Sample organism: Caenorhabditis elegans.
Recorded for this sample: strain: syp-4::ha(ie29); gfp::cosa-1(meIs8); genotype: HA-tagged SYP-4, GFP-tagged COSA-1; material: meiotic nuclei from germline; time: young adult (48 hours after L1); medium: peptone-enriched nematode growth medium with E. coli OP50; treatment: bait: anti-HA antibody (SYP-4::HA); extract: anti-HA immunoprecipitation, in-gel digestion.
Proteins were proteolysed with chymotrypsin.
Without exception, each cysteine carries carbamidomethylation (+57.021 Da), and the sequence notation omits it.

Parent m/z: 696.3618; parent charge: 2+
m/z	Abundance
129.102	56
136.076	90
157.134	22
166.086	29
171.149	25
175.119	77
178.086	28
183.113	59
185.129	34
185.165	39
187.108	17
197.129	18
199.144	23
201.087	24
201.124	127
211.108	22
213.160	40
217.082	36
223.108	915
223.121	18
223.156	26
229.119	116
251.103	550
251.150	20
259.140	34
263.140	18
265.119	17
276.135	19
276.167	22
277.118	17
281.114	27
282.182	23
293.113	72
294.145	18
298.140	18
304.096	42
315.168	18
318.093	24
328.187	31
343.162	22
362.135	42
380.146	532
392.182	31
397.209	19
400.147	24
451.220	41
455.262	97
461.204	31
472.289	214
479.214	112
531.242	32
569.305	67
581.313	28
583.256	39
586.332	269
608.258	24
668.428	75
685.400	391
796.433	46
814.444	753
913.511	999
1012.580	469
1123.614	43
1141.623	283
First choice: SYEVVEVNPVTR
ID confidence: secure
Alternative assignments: nothing close
Mods: none; Chemical formula: C61H98N16O21; Theoretical neutral mass: 1390.7092 Da; Backbone bonds with an ion: 9 of 11
Labelled peaks: 175.119 -> y1, 276.167 -> y2, 472.289 -> y4, 586.332 -> y5, 685.400 -> y6, 814.444 -> y7, 913.511 -> y8, 1012.580 -> y9, 1141.623 -> y10, 251.103 -> b2, 380.146 -> b3, 479.214 -> b4, 259.140 -> y2-NH3, 455.262 -> y4-NH3, 569.305 -> y5-NH3, 796.433 -> y7-H2O, 1123.614 -> y10-H2O, 362.135 -> b3-H2O, 461.204 -> b4-H2O, 223.108 -> a2, 451.220 -> a4, 171.149 -> internal VV-CO, 183.113 -> internal VT-H2O, 197.129 -> internal PV, 199.144 -> internal VV, 201.124 -> internal VT, 211.108 -> internal EV-H2O, 229.119 -> internal EV, 265.119 -> internal YE-CO, 293.113 -> internal YE, 328.187 -> internal EVV, 343.162 -> internal EVN, 392.182 -> internal YEV, 136.076 -> Y immonium